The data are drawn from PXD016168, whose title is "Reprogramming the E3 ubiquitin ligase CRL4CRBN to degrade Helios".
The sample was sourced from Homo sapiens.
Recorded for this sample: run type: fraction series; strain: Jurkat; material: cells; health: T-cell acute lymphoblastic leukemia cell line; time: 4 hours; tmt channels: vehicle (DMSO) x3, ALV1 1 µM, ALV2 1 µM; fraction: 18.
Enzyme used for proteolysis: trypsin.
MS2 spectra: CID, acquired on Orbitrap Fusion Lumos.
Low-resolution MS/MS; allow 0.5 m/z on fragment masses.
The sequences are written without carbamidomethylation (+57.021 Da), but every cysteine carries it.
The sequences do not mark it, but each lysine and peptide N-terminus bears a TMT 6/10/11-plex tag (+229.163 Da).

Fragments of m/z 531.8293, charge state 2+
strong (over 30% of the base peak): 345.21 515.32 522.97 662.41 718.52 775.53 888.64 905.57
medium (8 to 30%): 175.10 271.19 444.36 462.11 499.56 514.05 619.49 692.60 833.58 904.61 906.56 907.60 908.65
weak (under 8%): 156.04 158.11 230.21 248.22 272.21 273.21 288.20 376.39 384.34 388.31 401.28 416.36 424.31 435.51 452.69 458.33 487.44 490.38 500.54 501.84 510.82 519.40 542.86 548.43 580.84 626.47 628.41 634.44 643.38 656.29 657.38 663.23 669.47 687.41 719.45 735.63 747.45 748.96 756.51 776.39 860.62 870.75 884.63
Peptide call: DVAFLLR
Match confidence: 99%
Molecular formula: C47[13C]4H84N11[15N]O12
Calculated mass: 1061.6436 Da
Precursor mass error: +0.4 ppm
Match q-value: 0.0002
From protein: Arylsulfatase K (ARSK, Q6UWY0)
Location: 148-154
Protein's organism: Homo sapiens
Observed mass: 1061.644 Da
Order taken from the database: none
Peak identities:
775.53 → b5
662.41 → b4
888.64 → b6
718.52 → y6
515.32 → b3
522.97 → precursor-18(2+)
345.21 → b1
175.10 → y1
619.49 → y5
271.19 → y2-17
444.36 → b2
384.34 → y3-17
416.36 → a2
548.43 → y4
634.44 → a4
158.11 → y1-17
860.62 → a6
776.39 → b5+i
663.23 → b4+i
719.45 → y6+i
288.20 → y2
401.28 → y3
487.44 → a3